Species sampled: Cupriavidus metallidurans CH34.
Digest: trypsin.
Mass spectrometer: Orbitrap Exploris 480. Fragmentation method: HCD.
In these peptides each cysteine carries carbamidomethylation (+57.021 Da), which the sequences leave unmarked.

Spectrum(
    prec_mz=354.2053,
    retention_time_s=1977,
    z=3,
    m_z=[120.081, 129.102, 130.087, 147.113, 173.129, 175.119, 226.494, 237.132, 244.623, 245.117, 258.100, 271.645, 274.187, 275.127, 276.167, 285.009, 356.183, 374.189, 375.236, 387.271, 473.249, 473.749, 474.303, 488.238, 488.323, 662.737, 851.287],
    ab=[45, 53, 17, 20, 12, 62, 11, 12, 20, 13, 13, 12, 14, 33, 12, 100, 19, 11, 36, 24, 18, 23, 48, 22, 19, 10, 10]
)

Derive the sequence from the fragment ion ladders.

The 3+ precursor at m/z 354.2053 corresponds to a neutral mass of 1059.594 Da.

y series | from C-terminus | start H2O + H+ (19.018):
y1 175.119: +156.101 = R
y2 274.187: +99.068 = V
y3 387.271: +113.084 = L/I
y4 474.303: +87.032 = S
The whole peptide (MH+) lies 586.30 above the last y ion, matching residues left unassigned

b ladder (N-terminus first), start = proton (1.007):
b2 275.127: +274.120 = possibly H + H
b3 374.189: +99.062 = V
b4 488.238: +114.049 = N

Joining the ladders at b 488.238 and y 474.303: 99.07 = V

What the steps support is [274.120]VNVSLVR; they leave the rest open. Mass does not tell L from I, so L stands for either.

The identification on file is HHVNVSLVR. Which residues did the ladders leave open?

The gap of 274.120 is HH, calculated 274.118.
Total: 1059.594 Da calculated, 1059.594 Da from the precursor.

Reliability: 0.99
Identified fragments:
175.12: y1
474.30: y4
275.13: b2
387.27: y3
488.24: b4
244.62: b4(2+)
356.18: b3-H2O
274.19: y2
374.19: b3